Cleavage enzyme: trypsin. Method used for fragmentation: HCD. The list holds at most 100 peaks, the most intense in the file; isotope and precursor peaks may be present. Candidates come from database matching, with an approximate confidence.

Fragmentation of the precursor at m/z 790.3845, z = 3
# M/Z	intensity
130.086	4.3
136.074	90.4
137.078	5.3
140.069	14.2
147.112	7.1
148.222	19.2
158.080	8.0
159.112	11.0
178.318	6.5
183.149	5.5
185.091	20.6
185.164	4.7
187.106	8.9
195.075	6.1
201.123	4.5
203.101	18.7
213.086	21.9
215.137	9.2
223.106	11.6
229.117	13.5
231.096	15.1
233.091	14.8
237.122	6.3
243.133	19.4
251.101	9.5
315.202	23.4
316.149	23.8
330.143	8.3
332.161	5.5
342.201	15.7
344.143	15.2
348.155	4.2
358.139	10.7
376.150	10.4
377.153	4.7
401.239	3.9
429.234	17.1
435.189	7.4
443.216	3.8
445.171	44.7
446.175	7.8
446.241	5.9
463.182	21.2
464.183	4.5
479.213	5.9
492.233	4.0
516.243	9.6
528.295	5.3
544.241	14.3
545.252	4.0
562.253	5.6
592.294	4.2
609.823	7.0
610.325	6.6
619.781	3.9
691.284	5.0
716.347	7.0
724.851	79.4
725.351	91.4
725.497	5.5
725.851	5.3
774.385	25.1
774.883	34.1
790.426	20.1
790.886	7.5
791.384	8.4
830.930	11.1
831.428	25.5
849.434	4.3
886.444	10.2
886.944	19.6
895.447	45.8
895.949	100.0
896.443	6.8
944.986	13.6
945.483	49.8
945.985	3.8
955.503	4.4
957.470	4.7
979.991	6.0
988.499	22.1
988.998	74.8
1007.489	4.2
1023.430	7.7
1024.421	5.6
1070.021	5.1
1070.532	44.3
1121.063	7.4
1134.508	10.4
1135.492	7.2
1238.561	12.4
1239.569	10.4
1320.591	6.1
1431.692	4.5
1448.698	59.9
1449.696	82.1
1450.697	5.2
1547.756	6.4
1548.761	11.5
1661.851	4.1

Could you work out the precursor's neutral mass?
2368.132 Da, i.e. (m/z − 1.00728) × 3.

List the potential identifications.
ETYSVEIVPICKDDLVCM[Oxidation]PAK
Estimated probability: 99%
Alternatives: none found

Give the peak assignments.
147.112 is y1, 315.202 is y3, 1238.561 is y11, 619.781 is y11++, 1448.698 is y13, 724.851 is y13++, 1547.756 is y14, 774.385 is y14++, 830.930 is y15++, 895.447 is y16++, 944.986 is y17++, 988.499 is y18++, 1070.021 is y19++, 231.096 is b2, 130.086 is y1-NH3, 201.123 is y2-NH3, 223.106 is y4-NH3++, 1431.692 is y13-NH3, 716.347 is y13-NH3++, 886.444 is y16-H2O++, 886.944 is y16-NH3++, 979.991 is y18-NH3++, 213.086 is b2-H2O, 376.150 is b3-H2O, 463.182 is b4-H2O, 562.253 is b5-H2O, 691.284 is b6-H2O, 203.101 is a2, 316.149 is int. SVE, 342.201 is int. VEI, 344.143 is int. DDL, 429.234 is int. SVEI, 443.216 is int. DDLV, 479.213 is int. YSVE, 136.074 is Y immonium, 137.078 is Y immonium M+1, 377.153 is b3-H2O M+1, 464.183 is b4-H2O M+1, 725.351 is y13++ M+1, 725.851 is y13++ M+2, 774.883 is y14++ M+1, 1239.569 is y11 M+1, 1449.696 is y13 M+1, 1450.697 is y13 M+2, 1548.761 is y14 M+1

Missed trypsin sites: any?
Yes: after K12 (1 in all).